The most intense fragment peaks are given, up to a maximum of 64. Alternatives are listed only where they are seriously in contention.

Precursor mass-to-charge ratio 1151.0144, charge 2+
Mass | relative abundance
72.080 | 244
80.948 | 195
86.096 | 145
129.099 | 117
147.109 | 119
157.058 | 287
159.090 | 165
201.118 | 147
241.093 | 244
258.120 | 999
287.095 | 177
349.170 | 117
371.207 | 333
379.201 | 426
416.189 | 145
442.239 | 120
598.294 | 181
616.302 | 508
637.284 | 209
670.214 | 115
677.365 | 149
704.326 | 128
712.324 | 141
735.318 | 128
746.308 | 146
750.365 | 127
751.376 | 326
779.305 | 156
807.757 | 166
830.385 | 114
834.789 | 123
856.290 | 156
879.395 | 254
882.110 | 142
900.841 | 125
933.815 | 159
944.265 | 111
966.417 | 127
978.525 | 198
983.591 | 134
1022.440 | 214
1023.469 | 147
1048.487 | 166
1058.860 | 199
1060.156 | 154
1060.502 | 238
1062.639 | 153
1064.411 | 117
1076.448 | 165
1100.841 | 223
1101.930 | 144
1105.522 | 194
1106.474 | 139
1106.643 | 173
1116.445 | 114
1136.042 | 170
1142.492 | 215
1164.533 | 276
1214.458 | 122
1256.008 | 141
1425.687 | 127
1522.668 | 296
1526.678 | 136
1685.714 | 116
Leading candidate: WAISSAYNDEEGVEIEEMTK, 0.90
PTMs: none; Chemical formula: C99H149N23O38S; Calculated monoisotopic mass: 2300.0155 Da; Matched intensity: 39%; Bond coverage: 10 of 19; Source protein: Nitrous-oxide reductase (nosZ, I3R9L6); Residues: 287-306; Residues the ladder does not order: W1-A2, S4-A6, N8-E10, E11-V13, M18-T19
Fragment ions:
y1+: 147.109
y3+: 379.201
y5+: 637.284
y6+: 750.365
y7+: 879.395
y10+: 1164.533
y13+: 1522.668
y14+: 1685.714
y18++: 1022.440
b2+: 258.120
b3+: 371.207
b6+: 616.302
b6-H2O+: 598.294
prec-NH3++: 1142.492
imm V: 72.080
imm L/I: 86.096
imm W: 159.090

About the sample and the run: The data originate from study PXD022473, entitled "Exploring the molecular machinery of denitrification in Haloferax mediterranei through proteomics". Material from Haloferax mediterranei ATCC 33500 was analysed. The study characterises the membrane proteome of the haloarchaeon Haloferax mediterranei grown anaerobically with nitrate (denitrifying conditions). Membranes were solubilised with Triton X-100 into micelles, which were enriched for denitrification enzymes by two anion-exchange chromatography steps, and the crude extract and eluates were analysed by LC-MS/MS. Conditions of this sample: strain: R-4 (ATCC 33500); material: membrane fraction (detergent micelles); genotype: wild type; treatment: anaerobic with 50 mM nitrate (denitrifying); time: 6 days anaerobic incubation; medium: 20% salt water with 0.5% yeast extract; extract: Triton X-100 solubilised membrane proteins; method: reversed-phase peptide LC, positive ESI QTOF, Auto MS/MS. Protein cleavage by trypsin. Spectra were acquired by CID fragmentation.